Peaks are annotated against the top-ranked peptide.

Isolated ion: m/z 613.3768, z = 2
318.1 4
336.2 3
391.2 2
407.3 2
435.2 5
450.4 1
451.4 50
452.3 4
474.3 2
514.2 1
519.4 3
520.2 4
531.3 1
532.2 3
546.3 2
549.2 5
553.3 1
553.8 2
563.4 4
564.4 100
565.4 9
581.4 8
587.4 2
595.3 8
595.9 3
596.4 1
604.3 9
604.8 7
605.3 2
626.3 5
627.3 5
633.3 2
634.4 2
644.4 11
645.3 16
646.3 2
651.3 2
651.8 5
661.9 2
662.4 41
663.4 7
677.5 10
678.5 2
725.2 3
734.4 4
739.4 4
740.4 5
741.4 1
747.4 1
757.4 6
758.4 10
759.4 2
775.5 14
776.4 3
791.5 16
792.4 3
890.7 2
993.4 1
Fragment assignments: 451.4 y1 +K[+304.2071]; 564.4 y2 +L; 677.5 y3 +I; 791.5 y4 +N; 890.7 y5 +V; 519.4 y6++ +F; 336.2 b3 +STF; 435.2 b4 +V; 549.2 b5 +N; 662.4 b6 +I; 775.5 b7 +L; 318.1 b3-H2O; 531.3 b5-H2O; 532.2 b5-NH3; 644.4 b6-H2O; 645.3 b6-NH3; 757.4 b7-H2O; 758.4 b7-NH3; 634.4 a6; 604.3 prec-H2O++; 452.3 y1 iso1; 565.4 y2 iso1; 646.3 b6-NH3 iso1; 663.4 b6 iso1; 678.5 y3 iso1; 759.4 b7-NH3 iso1; 776.4 b7 iso1; 792.4 y4 iso1
Candidates, best first: {"STFVNILK[+304.2071]": "confident, 99%"}
PTMs: a TMTpro tag on K8
Bond coverage: 6 of 7
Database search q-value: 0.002
Protein: Deoxycytidine kinase (DCK, P27707)
Residues: 35-42
Taxon: Homo sapiens
Measured neutral mass: 1224.739 Da
Stretches of unproven order: S1-T2

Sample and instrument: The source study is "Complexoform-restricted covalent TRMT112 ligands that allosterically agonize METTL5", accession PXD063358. Source species: Homo sapiens. Conditions of this sample: strain: Ramos; material: cells; extract: streptavidin enrichment of probe-labelled proteins (protein-directed ABPP); method: TMT multiplex, MS3, Orbitrap; multiplexed conditions: DMSO or competitors FWG-1A, FWG-1B, FWG-2A, FWG-2B (50 µM, 3 h) followed by alkyne probes FWG-3A, FWG-3B, FWG-4A, FWG-4B (10 µM, 1 h); fraction: 03. The peptides result from digestion with trypsin. Fragmentation mode: CID. Low-resolution MS/MS; allow 0.5 m/z on fragment masses.